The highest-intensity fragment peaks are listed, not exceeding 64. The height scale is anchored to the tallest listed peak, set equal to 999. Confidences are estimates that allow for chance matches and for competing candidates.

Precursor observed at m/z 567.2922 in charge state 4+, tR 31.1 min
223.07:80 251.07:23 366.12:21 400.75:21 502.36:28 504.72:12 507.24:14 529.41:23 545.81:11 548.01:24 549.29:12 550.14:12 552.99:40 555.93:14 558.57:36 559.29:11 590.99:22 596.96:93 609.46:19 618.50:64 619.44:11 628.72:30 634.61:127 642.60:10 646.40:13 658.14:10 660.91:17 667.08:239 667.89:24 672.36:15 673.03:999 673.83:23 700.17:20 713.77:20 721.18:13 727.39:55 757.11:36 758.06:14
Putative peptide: SYDLFKNYLNEYEKKSPK
Posterior probability: 99%
Modified residues: none; Molecular formula: C105H156N24O32; Calculated mass: 2265.1317 Da; Precursor mass error: +3.5 ppm; Bond coverage: 6 of 17; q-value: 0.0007; From protein: Putative P216 surface protein (MHJ_0493, Q4A9J2); Order not shown by the fragments: S1-Y2, F5-K6, L9-K18
Assigned peaks: 673.03 (y16³⁺) | 667.08 (y16-H2O³⁺ or y16-NH3³⁺) | 634.61 (y15³⁺) | 596.96 (y14³⁺) | 223.07 (a2) | 618.50 (y10²⁺) | 757.11 (y12²⁺) | 251.07 (b2) | 366.12 (b3) | 700.17 (y11²⁺)

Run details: The study's record names Mesomycoplasma hyopneumoniae J and Mesomycoplasma hyopneumoniae 7448. Recorded for this sample: strain: 7448; treatment: control (no stress). Proteins were proteolysed with trypsin. The fragmentation method was CID, and the measurements were made on LTQ Orbitrap Elite. MS2 resolution: low (0.5 m/z tolerance).